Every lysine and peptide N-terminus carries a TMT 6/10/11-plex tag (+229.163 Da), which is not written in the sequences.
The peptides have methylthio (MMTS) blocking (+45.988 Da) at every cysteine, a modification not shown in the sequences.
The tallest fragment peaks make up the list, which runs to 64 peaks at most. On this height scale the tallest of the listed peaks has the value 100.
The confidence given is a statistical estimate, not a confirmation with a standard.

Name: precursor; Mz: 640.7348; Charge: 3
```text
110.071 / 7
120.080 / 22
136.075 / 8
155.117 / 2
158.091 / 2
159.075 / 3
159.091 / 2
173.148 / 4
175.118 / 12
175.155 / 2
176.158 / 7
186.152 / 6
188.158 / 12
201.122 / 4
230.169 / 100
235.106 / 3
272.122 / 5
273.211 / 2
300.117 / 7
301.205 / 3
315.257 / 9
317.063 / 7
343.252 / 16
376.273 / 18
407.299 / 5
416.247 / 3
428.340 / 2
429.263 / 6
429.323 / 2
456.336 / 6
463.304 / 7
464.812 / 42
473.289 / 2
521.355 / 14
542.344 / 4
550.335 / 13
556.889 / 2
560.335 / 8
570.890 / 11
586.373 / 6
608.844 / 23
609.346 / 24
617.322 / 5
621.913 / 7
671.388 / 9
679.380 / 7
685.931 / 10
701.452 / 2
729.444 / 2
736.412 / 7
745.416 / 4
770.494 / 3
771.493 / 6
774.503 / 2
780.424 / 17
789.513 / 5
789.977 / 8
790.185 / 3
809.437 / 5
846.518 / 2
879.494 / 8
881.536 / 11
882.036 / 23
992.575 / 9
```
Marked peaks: y1 376.273, y2 463.304, y3 550.335, y4 679.380, y5 780.424, y6 879.494, y7 992.575, b1 343.252, b2 456.336, b3^2 407.299, b4^2 464.812, b5^2 521.355, b6^2 570.890, b8^2 685.931, b9^2 729.444, a1 315.257, a2 428.340, LKD internal 586.373, cleaved tag 230.169
Sequence: LLKDIVTESSK
Chance of being right: 99%
Modifications: only the fixed ones
Calculated mass: 1919.1912 Da
Mass error: -4.5 ppm
Explained intensity: 51%
Bond coverage: 10 of 10

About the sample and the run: The study covers Mus musculus and Rattus norvegicus. Peptides were generated by digestion with trypsin. The mass spectrometer was Q Exactive HF.